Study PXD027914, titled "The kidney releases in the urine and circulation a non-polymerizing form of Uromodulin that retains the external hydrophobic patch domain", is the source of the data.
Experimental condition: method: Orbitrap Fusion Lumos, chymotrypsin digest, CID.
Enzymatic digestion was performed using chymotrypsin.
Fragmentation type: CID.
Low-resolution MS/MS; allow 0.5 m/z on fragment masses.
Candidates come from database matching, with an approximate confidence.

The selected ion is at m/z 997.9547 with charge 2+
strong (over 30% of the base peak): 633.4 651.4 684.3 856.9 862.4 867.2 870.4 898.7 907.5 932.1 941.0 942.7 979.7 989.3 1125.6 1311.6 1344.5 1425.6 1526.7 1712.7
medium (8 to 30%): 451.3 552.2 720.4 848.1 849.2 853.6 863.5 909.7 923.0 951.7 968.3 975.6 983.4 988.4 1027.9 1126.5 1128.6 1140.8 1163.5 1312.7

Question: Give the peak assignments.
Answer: y6 (684.3), y7 +W (870.4), y9 +EE (1128.6), y11 +SE (1344.5), b4 (451.3), b6 +TV (651.4), b10 (1125.6), b11 +W (1311.6), b12 +N (1425.6), b13 +T (1526.7), b15 +GE (1712.7), b15 2+ (856.9), b16 2+ +T (907.5), b6-H2O (633.4), b7-H2O (720.4), y5-H2O or b5 (552.2), parent-H2O 2+ (989.3), b10 isotope (1126.5), b11 isotope (1312.7)

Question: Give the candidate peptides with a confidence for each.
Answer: HSILTVSEEEWNTGETY
Reliability: 99%

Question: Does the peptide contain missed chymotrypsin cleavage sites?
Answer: 2 missed, following L4 and W11.

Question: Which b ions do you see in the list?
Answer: b4, b6, b10, b11, b12, b13, b15 and b16.